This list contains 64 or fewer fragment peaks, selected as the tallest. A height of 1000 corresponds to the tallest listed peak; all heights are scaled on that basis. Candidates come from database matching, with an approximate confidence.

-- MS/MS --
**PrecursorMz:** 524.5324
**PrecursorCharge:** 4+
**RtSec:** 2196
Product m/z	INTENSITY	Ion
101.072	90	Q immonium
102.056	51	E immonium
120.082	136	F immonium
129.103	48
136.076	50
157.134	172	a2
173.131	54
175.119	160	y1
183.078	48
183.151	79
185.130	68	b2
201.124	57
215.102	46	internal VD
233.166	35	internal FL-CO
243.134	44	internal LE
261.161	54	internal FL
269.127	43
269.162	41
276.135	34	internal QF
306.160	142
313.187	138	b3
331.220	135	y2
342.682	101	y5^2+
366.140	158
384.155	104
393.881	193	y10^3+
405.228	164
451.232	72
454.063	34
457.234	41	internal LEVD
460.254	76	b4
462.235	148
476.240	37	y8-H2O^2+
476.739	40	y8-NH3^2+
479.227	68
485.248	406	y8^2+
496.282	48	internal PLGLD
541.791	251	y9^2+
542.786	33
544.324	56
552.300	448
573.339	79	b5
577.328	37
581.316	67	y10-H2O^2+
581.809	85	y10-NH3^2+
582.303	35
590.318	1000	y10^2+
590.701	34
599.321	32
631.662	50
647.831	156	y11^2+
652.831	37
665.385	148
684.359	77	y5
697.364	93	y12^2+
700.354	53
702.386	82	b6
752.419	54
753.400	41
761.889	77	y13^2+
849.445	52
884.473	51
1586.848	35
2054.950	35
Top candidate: ALQFLEVDPLGLDHTDRR, 0.99
PTMs: none | Calculated monoisotopic mass: 2094.0858 Da | Explained intensity: 62% | Cleavages seen: 12 of 17 | Neutral mass: 2094.100 Da

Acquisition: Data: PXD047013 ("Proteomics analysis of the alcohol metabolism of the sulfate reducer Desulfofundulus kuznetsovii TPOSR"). The specimen is from Desulfofundulus sp. TPOSR. Conditions of this sample: strain: TPOSR (DSM 110707); genome: GCF_011393055.1; material: cells; treatment: lactate (20 mM) as electron donor; time: mid-exponential phase. The proteins had been digested by trypsin. Instrument used: Orbitrap Exploris 480. Fragmentation used: HCD.